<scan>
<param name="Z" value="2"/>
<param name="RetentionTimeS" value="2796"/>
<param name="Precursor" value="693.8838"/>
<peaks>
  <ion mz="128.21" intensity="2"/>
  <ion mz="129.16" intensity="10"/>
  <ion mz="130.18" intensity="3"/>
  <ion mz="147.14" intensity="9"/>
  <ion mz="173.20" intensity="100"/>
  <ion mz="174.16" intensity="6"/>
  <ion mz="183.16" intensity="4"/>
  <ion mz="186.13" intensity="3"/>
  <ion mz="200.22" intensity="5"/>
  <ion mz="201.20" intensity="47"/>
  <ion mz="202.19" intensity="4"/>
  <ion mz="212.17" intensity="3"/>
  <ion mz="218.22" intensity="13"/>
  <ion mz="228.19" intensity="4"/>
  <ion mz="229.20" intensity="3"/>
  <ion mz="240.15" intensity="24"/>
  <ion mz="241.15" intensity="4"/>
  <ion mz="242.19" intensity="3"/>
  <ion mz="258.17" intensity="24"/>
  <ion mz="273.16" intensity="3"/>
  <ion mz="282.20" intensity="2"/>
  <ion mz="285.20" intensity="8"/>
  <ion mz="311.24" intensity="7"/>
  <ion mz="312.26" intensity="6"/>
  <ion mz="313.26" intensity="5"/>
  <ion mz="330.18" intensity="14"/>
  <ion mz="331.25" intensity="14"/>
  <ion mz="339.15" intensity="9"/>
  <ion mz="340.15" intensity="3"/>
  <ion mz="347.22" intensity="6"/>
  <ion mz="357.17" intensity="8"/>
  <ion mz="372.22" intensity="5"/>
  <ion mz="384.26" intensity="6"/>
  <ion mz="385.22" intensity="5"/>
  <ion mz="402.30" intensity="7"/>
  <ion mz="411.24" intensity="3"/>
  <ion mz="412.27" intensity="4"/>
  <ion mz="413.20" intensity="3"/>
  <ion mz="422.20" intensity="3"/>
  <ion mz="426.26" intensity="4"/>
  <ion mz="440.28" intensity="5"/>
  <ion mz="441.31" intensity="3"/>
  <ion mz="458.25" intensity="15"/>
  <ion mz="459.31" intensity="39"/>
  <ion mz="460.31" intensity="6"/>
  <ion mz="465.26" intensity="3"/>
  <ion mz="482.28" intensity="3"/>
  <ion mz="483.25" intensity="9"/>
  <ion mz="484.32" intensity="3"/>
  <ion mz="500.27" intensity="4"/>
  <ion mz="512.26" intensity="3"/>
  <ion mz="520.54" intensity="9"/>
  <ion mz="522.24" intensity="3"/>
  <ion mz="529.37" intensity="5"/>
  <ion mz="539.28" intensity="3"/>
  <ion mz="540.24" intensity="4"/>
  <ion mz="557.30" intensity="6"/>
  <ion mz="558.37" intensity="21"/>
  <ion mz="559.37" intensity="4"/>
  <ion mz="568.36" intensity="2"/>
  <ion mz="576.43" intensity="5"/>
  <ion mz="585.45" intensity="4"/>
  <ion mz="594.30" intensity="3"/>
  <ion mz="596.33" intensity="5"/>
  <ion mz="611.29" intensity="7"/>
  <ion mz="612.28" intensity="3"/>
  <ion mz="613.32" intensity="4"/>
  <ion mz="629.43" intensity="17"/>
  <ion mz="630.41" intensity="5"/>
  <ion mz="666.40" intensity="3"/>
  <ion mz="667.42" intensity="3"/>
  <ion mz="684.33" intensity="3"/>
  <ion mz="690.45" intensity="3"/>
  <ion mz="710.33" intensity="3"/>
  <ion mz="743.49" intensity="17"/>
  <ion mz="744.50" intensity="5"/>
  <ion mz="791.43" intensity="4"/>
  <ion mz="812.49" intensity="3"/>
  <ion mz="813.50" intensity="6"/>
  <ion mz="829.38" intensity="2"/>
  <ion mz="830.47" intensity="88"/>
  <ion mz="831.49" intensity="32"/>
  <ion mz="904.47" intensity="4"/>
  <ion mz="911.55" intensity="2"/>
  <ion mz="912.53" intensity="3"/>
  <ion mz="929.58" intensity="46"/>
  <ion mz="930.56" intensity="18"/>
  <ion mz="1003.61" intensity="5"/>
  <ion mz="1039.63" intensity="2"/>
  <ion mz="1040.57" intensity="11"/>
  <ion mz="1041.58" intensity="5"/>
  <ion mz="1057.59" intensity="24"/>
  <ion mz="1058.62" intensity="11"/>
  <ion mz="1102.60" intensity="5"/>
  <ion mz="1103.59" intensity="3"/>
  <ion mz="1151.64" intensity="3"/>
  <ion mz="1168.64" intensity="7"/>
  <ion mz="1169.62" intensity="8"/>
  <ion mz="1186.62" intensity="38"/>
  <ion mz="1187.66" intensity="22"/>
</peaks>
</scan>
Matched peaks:
129.16  y1-H2O
147.14  y1
173.20  a2
183.16  b2-H2O
200.22  y2-H2O
201.20  b2
218.22  y2
330.18  b3
331.25  y3
384.26  y4-H2O
402.30  y4
440.28  b4-H2O
458.25  b4
459.31  y5
460.31  y5 isotope
520.54  y11-H2O^2
539.28  b5-H2O
540.24  b5-NH3
557.30  b5
558.37  y6
559.37  y6 isotope
629.43  y7
630.41  y7 isotope
743.49  y8
744.50  y8 isotope
813.50  y9-NH3
829.38  b8
830.47  y9
831.49  y9 isotope
912.53  y10-NH3
929.58  y10
930.56  y10 isotope
1040.57  y11-NH3
1041.58  y11-NH3 isotope
1057.59  y11
1058.62  y11 isotope
1151.64  b12-H2O
1168.64  y12-H2O
1186.62  y12
1187.66  y12 isotope
Best candidate: TVEQVSNAVGALAK [99%]
Modified residues: none
Calculated mass: 1385.7514 Da
Mass error: +1.2 ppm
Matched intensity: 71%
Cleavages seen: 12 of 13
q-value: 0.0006
From protein: Myosin-2 (MYH2, Q9UKX2)
Location: 419-432
Species: Homo sapiens
Observed mass: 1385.753 Da
Order not shown by the fragments: T1-V2

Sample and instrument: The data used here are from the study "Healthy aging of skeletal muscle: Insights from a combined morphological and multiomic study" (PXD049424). The biological source of the sample is Homo sapiens. Digestion protease: trypsin. The instrument was Orbitrap Fusion Lumos, and the fragmentation method was HCD. Fragment tolerance: 0.5 m/z.